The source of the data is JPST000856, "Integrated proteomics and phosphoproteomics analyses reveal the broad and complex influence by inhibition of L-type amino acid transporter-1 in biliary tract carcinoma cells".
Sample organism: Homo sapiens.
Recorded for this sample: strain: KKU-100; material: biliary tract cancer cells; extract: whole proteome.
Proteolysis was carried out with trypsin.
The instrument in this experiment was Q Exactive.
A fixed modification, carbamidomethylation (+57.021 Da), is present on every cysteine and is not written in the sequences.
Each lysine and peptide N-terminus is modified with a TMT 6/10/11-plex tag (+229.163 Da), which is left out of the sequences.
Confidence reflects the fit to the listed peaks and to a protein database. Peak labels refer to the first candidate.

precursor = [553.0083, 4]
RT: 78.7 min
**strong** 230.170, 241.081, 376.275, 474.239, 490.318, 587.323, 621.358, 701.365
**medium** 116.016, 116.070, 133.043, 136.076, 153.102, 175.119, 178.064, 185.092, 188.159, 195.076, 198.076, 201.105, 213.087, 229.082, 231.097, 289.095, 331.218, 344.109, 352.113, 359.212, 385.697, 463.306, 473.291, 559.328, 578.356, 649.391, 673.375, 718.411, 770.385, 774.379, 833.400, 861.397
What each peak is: 376.275 = y1 +K, 490.318 = y2 +N, 621.358 = y3 +M, 718.411 = y4 +P, 359.212 = b1 +E, 474.239 = b2 +D, 587.323 = b3 +L, 701.365 = b4 +N, 861.397 = b5 +C, 473.291 = y2-NH3, 331.218 = a1, 559.328 = a3, 673.375 = a4, 833.400 = a5, 185.092 = int(DP-CO), 213.087 = int(DP), 289.095 = int(CQ), 133.043 = Imm-C(cam), 230.170 = intact tag
Putative peptide: EDLNCQEEEDPMNK
Est. probability: 0.99
PTMs: only the fixed ones
Calculated monoisotopic mass: 2208.0080 Da
Share of listed intensity explained: 73%
Backbone bonds with an ion: 9 of 13
Protein: Eukaryotic translation initiation factor 3 subunit G (EIF3G, O75821)